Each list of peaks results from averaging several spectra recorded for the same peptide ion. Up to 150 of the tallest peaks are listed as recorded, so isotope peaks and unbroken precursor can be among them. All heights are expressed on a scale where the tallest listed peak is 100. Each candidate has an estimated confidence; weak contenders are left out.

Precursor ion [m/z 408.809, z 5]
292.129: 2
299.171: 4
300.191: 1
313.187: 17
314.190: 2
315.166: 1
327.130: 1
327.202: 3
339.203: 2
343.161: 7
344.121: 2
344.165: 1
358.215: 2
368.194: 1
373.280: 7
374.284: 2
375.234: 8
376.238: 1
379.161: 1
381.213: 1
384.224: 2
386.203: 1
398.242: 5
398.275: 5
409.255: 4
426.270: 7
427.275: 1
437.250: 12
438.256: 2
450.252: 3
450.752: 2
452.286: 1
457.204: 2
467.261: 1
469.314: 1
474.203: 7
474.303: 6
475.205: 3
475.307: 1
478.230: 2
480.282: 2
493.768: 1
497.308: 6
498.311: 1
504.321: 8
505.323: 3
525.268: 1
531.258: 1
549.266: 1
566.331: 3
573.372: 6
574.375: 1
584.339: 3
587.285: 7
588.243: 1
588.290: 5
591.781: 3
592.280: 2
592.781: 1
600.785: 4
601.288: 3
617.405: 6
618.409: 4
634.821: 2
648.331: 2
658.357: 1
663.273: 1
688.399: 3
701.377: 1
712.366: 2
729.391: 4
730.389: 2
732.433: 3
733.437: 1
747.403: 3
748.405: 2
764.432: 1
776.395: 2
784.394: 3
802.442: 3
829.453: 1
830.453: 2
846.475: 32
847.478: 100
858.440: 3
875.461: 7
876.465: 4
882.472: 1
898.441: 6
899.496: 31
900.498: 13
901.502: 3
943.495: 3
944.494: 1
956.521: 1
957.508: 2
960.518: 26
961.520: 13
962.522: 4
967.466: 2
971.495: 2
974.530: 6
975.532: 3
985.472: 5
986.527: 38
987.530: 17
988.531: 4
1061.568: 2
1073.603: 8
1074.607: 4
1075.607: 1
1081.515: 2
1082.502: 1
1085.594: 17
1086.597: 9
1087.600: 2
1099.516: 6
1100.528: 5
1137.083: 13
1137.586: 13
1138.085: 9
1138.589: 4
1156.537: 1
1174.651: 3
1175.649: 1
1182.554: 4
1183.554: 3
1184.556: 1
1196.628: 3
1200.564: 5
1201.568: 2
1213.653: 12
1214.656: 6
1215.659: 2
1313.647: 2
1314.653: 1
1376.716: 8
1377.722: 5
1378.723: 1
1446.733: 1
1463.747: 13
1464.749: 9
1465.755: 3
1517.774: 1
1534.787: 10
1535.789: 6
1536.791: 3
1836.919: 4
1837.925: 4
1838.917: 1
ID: VVNIASYQVS[Phospho]PNDVVSIR
Reliability: 45%
Alternative assignments: VVNIASY[Phospho]QVSPNDVVSIR [40%]; VVNIAS[Phospho]YQVSPNDVVSIR [15%]
The peaks do not settle the modification site.
Organism: Escherichia coli
Labelled peaks (first sequence): 299.171 internal NIA; 300.191 internal VSI; 313.187 b3; 314.190 b3 iso1; 327.130 internal PND; 327.202 internal VNI; 375.234 y3; 376.238 y3 iso1; 379.161 internal SYQ; 386.203 internal NIAS; 398.242 internal VNIA; 398.275 a4; 426.270 b4; 427.275 b4 iso1; 450.252 y8(2+); 450.752 y8(2+) iso1; 469.314 a5; 474.303 y4; 475.307 y4 iso1; 478.230 internal SYQV; 480.282 b5-NH3; 497.308 b5; 498.311 b5 iso1; 525.268 internal PNDVV; 566.331 b6-H2O; 573.372 y5; 574.375 y5 iso1; 584.339 b6; 688.399 y6; 729.391 b7-H2O; 730.389 b7-H2O iso1; 747.403 b7; 748.405 b7 iso1; 802.442 y7; 847.478 a8; 858.440 b8-NH3; 875.461 b8; 876.465 b8 iso1; 882.472 y8-NH3; 899.496 y8; 900.498 y8 iso1; 901.502 y8 iso2; 956.521 b9-H2O; 957.508 b9-NH3; 974.530 b9; 975.532 b9 iso1

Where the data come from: The sample was obtained from Escherichia coli. Which fragmentation method? HCD.